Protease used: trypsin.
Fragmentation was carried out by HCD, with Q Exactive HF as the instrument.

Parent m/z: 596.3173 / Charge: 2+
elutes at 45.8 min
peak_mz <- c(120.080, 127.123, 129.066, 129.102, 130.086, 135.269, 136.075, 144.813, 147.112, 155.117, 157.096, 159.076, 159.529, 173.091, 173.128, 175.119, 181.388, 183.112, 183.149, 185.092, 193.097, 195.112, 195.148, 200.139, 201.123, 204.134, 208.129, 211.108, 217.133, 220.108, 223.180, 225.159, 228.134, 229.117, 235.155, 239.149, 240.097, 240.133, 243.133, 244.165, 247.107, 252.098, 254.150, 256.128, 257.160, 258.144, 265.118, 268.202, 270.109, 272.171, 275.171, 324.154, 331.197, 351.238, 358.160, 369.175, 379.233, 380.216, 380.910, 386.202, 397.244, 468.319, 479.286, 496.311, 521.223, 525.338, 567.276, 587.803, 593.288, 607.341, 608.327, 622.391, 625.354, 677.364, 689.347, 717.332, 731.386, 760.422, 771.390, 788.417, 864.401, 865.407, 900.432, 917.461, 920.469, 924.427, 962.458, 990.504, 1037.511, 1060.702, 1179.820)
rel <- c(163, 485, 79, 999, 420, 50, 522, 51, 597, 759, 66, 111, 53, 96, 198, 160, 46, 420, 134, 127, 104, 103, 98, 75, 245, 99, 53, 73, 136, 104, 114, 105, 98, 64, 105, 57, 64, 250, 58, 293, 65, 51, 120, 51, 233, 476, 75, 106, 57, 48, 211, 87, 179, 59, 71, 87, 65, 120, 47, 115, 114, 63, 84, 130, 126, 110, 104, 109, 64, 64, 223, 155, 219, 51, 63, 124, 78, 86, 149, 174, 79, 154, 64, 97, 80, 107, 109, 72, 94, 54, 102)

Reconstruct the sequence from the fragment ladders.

The neutral mass of the precursor (m/z 596.3173, 2+) is 1190.620 Da.

y-ion series, C-terminus onward, starting at 19.018 (water plus a proton):
y1 147.112: +128.094 = K
y2 275.171: +128.059 = Q
y4 567.276: +292.105 = a gap that may be E + Y (this step gives no order)
y ion 924.427: +357.151 = a stretch of undetermined residues
y ion 1037.511: +113.084 = L/I
Remaining mass between the last y ion and MH+: 154.12 = K with the terminal +26.02

Reading from the N-terminal end, the b series starts at a proton (1.007):
b1 155.117: +154.110 = K with the terminal +26.02
b2 268.202: +113.085 = L/I
b3 397.244: +129.042 = E
b4 496.311: +99.067 = V
b5 625.354: +129.043 = E
b6 788.417: +163.063 = Y
b7 917.461: +129.044 = E
How far from the last b ion to MH+ minus water? 256.16 = a gap that may be K + Q (this step gives no order)

(+26.02)-KLEVEYEQK matches; calculated mass 1190.618 Da. Caveat: nothing in these steps tells L from I.

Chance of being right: 0.90
Fragment matches:
127.123: a1
129.102: y1-H2O
130.086: y1-NH3
136.075: immonium Y
147.112: y1
155.117: b1
201.123: int. EV-CO
211.108: int. EV-H2O
229.117: int. EV
243.133: int. LE
257.160: y2-H2O
258.144: y2-NH3
268.202: b2
275.171: y2
358.160: int. EVE
379.233: b3-H2O
380.216: b3-NH3
386.202: y3-H2O
397.244: b3
468.319: a4
479.286: b4-NH3
496.311: b4
521.223: int. EVEY
567.276: y4
587.803: parent-NH3++
607.341: b5-H2O
608.327: b5-NH3
625.354: b5
760.422: a6
771.390: b6-NH3
788.417: b6
900.432: b7-NH3
917.461: b7
924.427: y7
1037.511: y8